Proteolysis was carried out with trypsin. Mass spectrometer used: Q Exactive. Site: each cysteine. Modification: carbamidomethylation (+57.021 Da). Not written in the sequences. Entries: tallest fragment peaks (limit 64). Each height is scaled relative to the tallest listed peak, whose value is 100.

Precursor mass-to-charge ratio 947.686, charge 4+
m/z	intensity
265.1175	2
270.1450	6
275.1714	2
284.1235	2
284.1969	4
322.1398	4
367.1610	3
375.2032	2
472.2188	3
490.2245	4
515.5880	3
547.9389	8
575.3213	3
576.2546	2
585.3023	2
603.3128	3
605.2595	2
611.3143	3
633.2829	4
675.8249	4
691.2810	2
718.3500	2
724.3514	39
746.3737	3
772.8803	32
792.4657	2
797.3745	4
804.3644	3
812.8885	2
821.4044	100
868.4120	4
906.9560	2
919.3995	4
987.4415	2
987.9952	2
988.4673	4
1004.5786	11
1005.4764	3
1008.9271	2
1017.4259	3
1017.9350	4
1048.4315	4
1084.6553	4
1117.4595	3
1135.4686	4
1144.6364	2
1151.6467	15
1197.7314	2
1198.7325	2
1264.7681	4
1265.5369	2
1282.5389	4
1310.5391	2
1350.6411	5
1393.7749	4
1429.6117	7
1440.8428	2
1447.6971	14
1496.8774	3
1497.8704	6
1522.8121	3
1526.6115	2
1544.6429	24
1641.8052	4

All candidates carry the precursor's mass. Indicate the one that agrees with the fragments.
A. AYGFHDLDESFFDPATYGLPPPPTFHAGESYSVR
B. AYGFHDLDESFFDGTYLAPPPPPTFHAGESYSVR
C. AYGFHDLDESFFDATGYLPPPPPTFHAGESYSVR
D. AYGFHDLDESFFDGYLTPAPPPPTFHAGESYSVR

(A)
Matched b and y ions by option: 24 for A, 22 for B, 22 for C and 22 for D.

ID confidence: very strong, 99%
Peak assignments:
821.4044: y15^2
724.3514: y13^2
772.8803: y14^2
1544.6429: b13
1447.6971: y13
547.9389: y15^3
1429.6117: b12
270.1450: int PAT
1350.6411: y12
1048.4315: b9
1282.5389: b11
675.8249: y12^2
868.4120: y8
1641.8052: y15
797.3745: y7
1017.9350: b18^2 13C
1135.4686: b10
919.3995: b8
322.1398: int TYG
1005.4764: y9
804.3644: b7
1117.4595: b10-18
611.3143: y5
603.3128: int PATYGL
1017.4259: b18^2
515.5880: y14^3
1526.6115: b13-18
987.9952: y18^2
812.8885: y15-17^2
265.1175: int TY
691.2810: b6
576.2546: b5
284.1235: int DPA